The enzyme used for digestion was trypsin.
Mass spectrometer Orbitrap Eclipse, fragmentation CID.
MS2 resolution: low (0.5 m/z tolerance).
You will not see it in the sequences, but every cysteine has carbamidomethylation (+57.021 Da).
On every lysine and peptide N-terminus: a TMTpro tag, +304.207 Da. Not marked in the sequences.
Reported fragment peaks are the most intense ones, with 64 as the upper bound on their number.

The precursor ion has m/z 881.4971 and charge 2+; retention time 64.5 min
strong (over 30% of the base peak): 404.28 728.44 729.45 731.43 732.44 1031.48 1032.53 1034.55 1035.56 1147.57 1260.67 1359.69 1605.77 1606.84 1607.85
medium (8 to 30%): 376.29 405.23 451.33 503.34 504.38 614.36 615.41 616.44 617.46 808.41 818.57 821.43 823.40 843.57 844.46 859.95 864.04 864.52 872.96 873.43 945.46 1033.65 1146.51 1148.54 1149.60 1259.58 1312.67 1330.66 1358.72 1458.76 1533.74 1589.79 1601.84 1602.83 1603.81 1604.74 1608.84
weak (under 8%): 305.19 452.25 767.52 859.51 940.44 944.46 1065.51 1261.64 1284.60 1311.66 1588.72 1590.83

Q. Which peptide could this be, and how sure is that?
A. {"VVIDSTDNYK": 0.99}

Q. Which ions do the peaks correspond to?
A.
mz,ion
451.33,y(1)
614.36,y(2)
728.44,y(3)
843.57,y(4)
944.46,y(5)
1031.48,y(6)
1146.51,y(7)
1259.58,y(8)
1358.72,y(9)
404.28,b(1)
503.34,b(2)
616.44,b(3)
731.43,b(4)
818.57,b(5)
1034.55,b(7)
1311.66,b(9)
376.29,a(1)
873.43,prec-NH3(2+)
405.23,b(1) 13C
452.25,y(1) 13C